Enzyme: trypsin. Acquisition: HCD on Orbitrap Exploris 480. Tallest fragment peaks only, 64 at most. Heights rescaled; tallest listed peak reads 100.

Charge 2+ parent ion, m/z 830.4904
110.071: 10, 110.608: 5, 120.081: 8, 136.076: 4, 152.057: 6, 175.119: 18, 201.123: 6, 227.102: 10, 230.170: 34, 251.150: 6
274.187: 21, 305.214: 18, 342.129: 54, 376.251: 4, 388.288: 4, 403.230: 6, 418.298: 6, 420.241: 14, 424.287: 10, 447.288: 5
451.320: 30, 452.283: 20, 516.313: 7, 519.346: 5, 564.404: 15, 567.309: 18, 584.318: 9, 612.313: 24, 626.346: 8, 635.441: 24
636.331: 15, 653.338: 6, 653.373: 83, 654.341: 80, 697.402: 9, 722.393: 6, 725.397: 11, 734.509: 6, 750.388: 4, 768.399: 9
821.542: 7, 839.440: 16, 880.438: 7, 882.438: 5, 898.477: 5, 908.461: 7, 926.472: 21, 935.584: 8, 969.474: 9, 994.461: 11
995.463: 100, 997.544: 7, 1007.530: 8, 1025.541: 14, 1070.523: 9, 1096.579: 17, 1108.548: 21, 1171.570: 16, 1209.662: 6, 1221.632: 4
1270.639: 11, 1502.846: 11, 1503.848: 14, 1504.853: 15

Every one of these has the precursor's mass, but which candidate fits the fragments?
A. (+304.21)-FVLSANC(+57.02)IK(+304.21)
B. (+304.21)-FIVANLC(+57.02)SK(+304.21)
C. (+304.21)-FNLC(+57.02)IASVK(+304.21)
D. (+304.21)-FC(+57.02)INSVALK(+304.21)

The answer is D. The counts of b and y ions that match are 5 for A, 3 for B, 5 for C and 14 for D.

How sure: 0.99
Assignments: y1 451.32; y2 564.40; y3 635.44; y4 734.51; y5 821.54; y6 935.58; b1 452.28; b2 612.31; b3 725.40; b4 839.44; b5 926.47; b6 1025.54; b7 1096.58; b8 1209.66; b5-18 908.46; b6-18 1007.53; a1 424.29; a2 584.32; a3 697.40; a5 898.48; a6 997.54; imm F 120.08; cleaved tag 305.21